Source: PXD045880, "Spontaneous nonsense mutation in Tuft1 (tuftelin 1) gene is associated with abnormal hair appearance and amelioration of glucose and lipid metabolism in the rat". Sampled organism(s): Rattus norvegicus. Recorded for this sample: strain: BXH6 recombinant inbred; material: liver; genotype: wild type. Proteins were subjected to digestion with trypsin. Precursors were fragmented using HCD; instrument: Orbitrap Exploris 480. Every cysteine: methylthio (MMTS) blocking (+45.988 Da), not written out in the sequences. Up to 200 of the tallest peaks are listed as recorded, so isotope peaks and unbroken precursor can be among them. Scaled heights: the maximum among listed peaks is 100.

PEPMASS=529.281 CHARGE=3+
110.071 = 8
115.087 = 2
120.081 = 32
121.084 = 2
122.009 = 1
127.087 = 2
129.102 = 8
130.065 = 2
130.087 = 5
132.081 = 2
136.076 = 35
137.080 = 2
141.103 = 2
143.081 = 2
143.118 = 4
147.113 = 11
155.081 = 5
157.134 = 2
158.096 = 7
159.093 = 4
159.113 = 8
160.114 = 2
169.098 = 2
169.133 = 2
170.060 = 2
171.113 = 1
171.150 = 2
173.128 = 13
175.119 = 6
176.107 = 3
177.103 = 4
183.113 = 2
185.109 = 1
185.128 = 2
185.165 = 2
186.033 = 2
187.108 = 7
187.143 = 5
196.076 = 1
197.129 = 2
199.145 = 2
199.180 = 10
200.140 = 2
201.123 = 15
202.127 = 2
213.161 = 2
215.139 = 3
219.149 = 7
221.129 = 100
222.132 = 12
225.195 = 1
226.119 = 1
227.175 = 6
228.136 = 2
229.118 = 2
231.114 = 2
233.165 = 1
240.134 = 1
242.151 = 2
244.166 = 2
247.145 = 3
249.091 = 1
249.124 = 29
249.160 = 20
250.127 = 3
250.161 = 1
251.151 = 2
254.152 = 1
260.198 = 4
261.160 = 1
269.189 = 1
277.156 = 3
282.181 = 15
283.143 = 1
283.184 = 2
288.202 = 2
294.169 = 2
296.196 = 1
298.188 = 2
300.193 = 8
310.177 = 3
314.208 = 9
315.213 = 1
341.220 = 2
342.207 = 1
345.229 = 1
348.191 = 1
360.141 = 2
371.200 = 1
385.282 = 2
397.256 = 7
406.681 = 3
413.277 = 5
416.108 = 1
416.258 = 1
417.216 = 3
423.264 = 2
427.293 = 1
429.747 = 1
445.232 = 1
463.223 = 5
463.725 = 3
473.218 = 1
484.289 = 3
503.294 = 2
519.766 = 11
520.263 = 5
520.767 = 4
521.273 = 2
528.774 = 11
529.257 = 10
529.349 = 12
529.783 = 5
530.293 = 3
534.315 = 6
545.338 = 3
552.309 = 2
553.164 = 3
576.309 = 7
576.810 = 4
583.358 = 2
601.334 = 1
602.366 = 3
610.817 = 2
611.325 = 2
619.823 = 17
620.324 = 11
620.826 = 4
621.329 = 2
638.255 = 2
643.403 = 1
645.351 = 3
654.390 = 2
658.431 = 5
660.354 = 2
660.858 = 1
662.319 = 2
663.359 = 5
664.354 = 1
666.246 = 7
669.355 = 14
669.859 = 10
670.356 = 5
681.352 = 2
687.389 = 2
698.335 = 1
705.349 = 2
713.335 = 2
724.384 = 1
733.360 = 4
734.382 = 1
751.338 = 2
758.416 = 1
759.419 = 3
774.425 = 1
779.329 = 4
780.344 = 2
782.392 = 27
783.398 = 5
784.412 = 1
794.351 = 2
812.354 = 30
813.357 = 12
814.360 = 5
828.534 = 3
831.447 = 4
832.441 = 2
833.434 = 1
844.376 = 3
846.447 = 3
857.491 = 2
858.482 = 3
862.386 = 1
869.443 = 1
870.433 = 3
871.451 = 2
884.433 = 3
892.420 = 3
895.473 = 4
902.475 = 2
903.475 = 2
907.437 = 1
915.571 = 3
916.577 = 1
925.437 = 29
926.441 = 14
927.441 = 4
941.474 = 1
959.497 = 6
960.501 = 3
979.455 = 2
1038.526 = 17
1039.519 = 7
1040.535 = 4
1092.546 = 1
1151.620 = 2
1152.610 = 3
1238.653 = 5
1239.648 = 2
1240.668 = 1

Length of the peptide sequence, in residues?
13 residues.

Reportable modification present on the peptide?
Negative.

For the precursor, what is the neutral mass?
The m/z less the proton mass (1.00728), all multiplied by 3, is 1584.821 Da.

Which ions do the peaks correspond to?
147.113 = y1, 260.198 = y2, 397.256 = y3, 534.315 = y4, 663.359 = y5, 812.354 = y6, 406.681 = y6^2+, 925.437 = y7, 463.223 = y7^2+, 1038.526 = y8, 519.766 = y8^2+, 576.309 = y9^2+, 1238.653 = y10, 619.823 = y10^2+, 669.355 = y11^2+, 249.124 = b2, 348.191 = b3, 129.102 = y1-18, 130.087 = y1-17, 645.351 = y5-18, 794.351 = y6-18, 907.437 = y7-18, 610.817 = y10-18^2+, 660.354 = y11-18^2+, 734.382 = y12-17^2+, 231.114 = b2-18, 417.216 = b4-18, 221.129 = a2, 159.113 = int. VS-28, 169.098 = int. VS-18, 173.128 = int. SL-28, 183.113 = int. SL-18, 187.108 = int. VS, 199.180 = int. LL-28, 201.123 = int. SL, 219.149 = int. FV-28, 227.175 = int. LL, 247.145 = int. FV, 251.151 = int. HL, 282.181 = int. VSL-18, 296.196 = int. SLL-18, 300.193 = int. VSL, 314.208 = int. SLL, 413.277 = int. VSLL, 416.108 = int. CEH, 427.293 = int. SLLI, 553.164 = int. CEHH, 110.071 = imm H, 120.081 = imm F, 121.084 = imm F isotope, 202.127 = int. SL isotope, 222.132 = a2 isotope, 250.127 = b2 isotope, 283.184 = int. VSL-18 isotope, 315.213 = int. SLL isotope, 463.725 = y7^2+ isotope, 576.810 = y9^2+ isotope, 620.324 = y10^2+ isotope, 620.826 = y10^2+ 2nd isotope, 621.329 = y10^2+ 3rd isotope, 660.858 = y11-18^2+ isotope, 669.859 = y11^2+ isotope, 670.356 = y11^2+ 2nd isotope, 813.357 = y6 isotope, 814.360 = y6 2nd isotope, 926.441 = y7 isotope, 927.441 = y7 2nd isotope, 1239.648 = y10 isotope

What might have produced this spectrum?
* TFVSLLICEHHLK 0.99

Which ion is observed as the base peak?
It is a2 at m/z 221.129: the first 2 residues (TF), charge 1+, minus CO.

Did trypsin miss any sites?
Missed cleavages: none.

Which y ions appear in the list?
y1, y2, y3, y4, y5, y6, y7, y8, y9, y10 and y11.